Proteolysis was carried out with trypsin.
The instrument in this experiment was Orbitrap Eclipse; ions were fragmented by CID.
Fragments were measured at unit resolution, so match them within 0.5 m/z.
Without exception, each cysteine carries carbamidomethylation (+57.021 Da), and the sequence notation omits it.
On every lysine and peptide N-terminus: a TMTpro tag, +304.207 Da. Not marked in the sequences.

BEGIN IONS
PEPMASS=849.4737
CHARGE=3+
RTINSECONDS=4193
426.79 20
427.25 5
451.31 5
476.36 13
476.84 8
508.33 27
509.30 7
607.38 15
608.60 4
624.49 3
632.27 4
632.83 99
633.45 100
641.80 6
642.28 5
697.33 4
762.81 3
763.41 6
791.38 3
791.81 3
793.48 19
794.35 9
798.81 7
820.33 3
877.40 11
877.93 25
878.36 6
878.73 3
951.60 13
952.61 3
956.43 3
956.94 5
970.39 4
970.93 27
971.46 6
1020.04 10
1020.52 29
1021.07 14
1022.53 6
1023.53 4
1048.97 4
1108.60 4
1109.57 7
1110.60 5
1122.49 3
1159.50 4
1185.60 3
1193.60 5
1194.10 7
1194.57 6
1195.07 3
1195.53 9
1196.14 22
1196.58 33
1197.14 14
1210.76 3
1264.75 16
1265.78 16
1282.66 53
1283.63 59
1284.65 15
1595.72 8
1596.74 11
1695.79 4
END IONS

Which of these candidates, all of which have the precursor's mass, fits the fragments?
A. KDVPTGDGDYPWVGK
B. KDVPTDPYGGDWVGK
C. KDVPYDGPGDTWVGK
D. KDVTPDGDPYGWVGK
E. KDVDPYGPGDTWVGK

Candidate B. Matching the b and y ions to the spectrum gives 13 for A, 22 for B, 13 for C, 18 for D and 13 for E.

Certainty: 0.99
Peak labels: 632.83 -> b6 2+ | 1282.66 -> y9 | 1020.52 -> b13 2+ | 970.93 -> b12 2+ | 508.33 -> y2 | 877.93 -> b11 2+ | 426.79 -> b2 2+ | 793.48 -> y4 | 1264.75 -> b6 | 607.38 -> y3 | 476.36 -> b3 2+ | 951.60 -> b3 | 794.35 -> y4 13C | 1595.72 -> y12 | 509.30 -> y2 13C | 641.80 -> y9 2+ | 763.41 -> b8 2+ | 1022.53 -> y7 | 451.31 -> y1 | 1023.53 -> y7 13C | 952.61 -> b3 13C | 791.38 -> b9 2+ | 1185.60 -> y8